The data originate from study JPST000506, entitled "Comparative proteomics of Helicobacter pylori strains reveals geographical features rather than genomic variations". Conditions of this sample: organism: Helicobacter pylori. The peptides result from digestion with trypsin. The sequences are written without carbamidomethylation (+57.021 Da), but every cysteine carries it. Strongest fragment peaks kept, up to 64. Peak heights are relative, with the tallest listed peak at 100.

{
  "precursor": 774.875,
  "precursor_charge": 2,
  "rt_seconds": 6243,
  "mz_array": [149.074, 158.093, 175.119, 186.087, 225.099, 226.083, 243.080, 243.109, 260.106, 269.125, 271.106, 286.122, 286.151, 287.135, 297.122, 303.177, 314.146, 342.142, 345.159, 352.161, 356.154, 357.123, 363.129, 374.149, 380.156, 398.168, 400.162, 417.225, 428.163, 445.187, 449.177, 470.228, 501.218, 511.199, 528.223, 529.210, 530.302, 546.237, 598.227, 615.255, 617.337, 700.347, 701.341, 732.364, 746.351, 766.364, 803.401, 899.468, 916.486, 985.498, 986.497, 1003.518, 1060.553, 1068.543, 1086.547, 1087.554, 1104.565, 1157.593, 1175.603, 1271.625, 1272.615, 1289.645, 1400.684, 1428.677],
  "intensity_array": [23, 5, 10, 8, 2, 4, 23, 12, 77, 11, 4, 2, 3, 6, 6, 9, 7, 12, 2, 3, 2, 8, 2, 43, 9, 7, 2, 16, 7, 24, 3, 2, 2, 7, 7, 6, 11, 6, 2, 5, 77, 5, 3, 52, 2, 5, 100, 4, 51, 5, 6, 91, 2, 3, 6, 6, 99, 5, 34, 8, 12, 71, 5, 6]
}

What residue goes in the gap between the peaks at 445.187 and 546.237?
Observed 101.050, residue mass 101.048, matched to threonine (T).

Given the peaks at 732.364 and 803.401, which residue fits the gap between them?
Between the peaks lies a gap of 71.037, matching alanine (A), for which the residue mass is 71.037.

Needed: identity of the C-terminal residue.
It is arginine (R).

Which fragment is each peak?
175.119 is y1 | 303.177 is y2 | 417.225 is y3 | 530.302 is y4 | 617.337 is y5 | 732.364 is y6 | 803.401 is y7 | 916.486 is y8 | 1003.518 is y9 | 1104.565 is y10 | 1175.603 is y11 | 1289.645 is y12 | 260.106 is b2 | 374.149 is b3 | 445.187 is b4 | 546.237 is b5 | 746.351 is b7 | 158.093 is y1-NH3 | 286.151 is y2-NH3 | 985.498 is y9-H2O | 986.497 is y9-NH3 | 1086.547 is y10-H2O | 1157.593 is y11-H2O | 1271.625 is y12-H2O | 1272.615 is y12-NH3 | 1400.684 is y13-NH3 | 700.347 is y13-H2O(2+) | 243.080 is b2-NH3 | 357.123 is b3-NH3 | 428.163 is b4-NH3 | 528.223 is b5-H2O | 529.210 is b5-NH3 | 615.255 is b6-H2O | 766.364 is precursor-NH3(2+) | 186.087 is int(NA) | 243.109 is int(QN) | 269.125 is int(NAT-H2O) | 287.135 is int(NAT) | 314.146 is int(QNA) | 1087.554 is y10-H2O 13C

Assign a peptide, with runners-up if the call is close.
MQNATSLADSLNQR, probability 0.99

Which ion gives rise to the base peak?
Assignment for m/z 803.401: y7, i.e. the last 7 residues (ADSLNQR), charge 1+.

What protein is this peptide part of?
Hemolysin (AM496_06420, A0ABD4B4R5, Helicobacter pylori), residues 173 to 186; it is shared, with other genes numbering 37.

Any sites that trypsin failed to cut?
Count: 0.

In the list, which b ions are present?
b2, b3, b4, b5 and b7.